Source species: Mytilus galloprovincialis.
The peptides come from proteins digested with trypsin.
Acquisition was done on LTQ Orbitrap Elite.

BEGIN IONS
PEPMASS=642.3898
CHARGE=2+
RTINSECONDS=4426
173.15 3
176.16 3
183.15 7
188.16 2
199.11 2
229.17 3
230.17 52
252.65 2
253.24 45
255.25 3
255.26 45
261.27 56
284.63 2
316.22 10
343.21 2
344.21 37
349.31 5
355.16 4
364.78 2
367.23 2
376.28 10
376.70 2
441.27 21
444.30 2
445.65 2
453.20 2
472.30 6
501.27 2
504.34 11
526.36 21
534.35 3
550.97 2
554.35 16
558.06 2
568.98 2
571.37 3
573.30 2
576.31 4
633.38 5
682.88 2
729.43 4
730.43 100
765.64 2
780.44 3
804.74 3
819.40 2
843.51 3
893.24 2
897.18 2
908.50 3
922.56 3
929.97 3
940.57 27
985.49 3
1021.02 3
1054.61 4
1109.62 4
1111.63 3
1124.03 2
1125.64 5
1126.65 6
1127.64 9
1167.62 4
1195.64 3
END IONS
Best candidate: [TMT6plex]-NPIPEQK[TMT6plex]
Reliability: high
PTMs: a TMT 6/10/11-plex tag on the N-terminus and a TMT 6/10/11-plex tag on K7
Chemical formula: C52[13C]8H100N12[15N]2O16
Precursor error: -0.0 ppm
Explained intensity: 54%
Backbone bonds with an ion: 6 of 6
From protein: Uncharacterized protein (MGAL_10B035596, A0A8B6G9Y3)
Taxon: Mytilus galloprovincialis
Measured neutral mass: 1282.765 Da
What each peak is: 230.17 (intact tag) | 316.22 (a_1) | 344.21 (b_1) | 355.16 (int(PEQ)) | 376.28 (y_1) | 441.27 (b_2) | 504.34 (y_2) | 526.36 (a_3) | 554.35 (b_3) | 633.38 (y_3) | 730.43 (y_4) | 780.44 (b_5) | 843.51 (y_5) | 908.50 (b_6) | 922.56 (y_6-H2O) | 940.57 (y_6)